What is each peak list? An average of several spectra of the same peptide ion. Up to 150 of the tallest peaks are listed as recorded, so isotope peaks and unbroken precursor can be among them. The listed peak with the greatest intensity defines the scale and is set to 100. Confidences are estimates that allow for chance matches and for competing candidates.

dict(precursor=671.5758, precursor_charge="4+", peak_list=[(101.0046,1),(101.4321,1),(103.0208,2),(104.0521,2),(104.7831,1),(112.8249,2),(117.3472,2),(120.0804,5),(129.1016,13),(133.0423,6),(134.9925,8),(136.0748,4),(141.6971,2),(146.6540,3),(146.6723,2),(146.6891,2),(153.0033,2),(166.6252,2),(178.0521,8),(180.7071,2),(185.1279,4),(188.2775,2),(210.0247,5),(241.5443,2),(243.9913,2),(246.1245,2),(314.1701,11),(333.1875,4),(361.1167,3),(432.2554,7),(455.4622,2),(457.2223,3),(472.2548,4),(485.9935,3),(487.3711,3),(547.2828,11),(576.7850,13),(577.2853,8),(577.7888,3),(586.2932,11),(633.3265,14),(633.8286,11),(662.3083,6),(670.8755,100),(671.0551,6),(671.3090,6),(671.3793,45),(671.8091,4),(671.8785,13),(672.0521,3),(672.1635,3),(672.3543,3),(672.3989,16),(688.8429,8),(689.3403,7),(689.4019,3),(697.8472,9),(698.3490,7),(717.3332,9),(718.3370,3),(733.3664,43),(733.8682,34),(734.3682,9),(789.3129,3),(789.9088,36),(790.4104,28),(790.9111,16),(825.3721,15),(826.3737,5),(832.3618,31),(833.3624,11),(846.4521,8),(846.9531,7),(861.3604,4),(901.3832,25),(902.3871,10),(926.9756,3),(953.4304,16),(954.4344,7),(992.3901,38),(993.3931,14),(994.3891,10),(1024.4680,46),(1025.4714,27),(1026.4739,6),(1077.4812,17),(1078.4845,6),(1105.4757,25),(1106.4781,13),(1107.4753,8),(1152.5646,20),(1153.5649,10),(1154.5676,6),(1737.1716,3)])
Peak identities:
333.1875,y3+ +ASR
432.2554,y4+ +V
547.2828,y5+ +D
662.3083,y6+ +D
825.3721,y7+ +Y
953.4304,y8+ +Q
1024.4680,y9+ +A
1152.5646,y10+ +K
576.7850,y10++
633.3265,y11++ +I
697.8472,y12++ +E
733.3664,y13++ +A
789.9088,y14++ +I
846.4521,y15++ +I
472.2548,b4+
586.2932,b5+ +N
717.3332,b6+ +M
832.3618,b7+ +D
992.3901,b8+ +C(cam)
1105.4757,b9+ +I
688.8429,y12-H2O++
689.3403,a6+
1077.4812,a9+
185.1279,IA internal
314.1701,IAE internal
361.1167,NMD internal
104.0521,M immonium
133.0423,C(cam) immonium
136.0748,Y immonium
577.2853,y10++ isotope
577.7888,y10++ 2nd isotope
633.8286,y11++ isotope
698.3490,y12++ isotope
718.3370,b6+ isotope
733.8682,y13++ isotope
734.3682,y13++ 2nd isotope
790.4104,y14++ isotope
790.9111,y14++ 2nd isotope
826.3737,y7+ isotope
833.3624,b7+ isotope
846.9531,y15++ isotope
954.4344,y8+ isotope
993.3931,b8+ isotope
994.3891,b8+ 2nd isotope
1025.4714,y9+ isotope
1026.4739,y9+ 2nd isotope
1078.4845,a9+ isotope
1106.4781,b9+ isotope
1107.4753,b9+ 2nd isotope
1153.5649,y10+ isotope
1154.5676,y10+ 2nd isotope
Ranking:
#1 SRDLNMDC(cam)IIAEIKAQYDDVASR (near certain)
Modifications: carbamidomethylation on C8
Formula: C111H183N33O40S2
Monoisotopic mass: 2682.2742 Da
Source protein: Keratin, type II cuticular Hb5 (KRT85, P78386)
Location: 283-305
Residues whose order the peaks leave open: S1-L4, A21-R23

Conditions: The sample was sourced from Homo sapiens. Fragment ions were generated by HCD.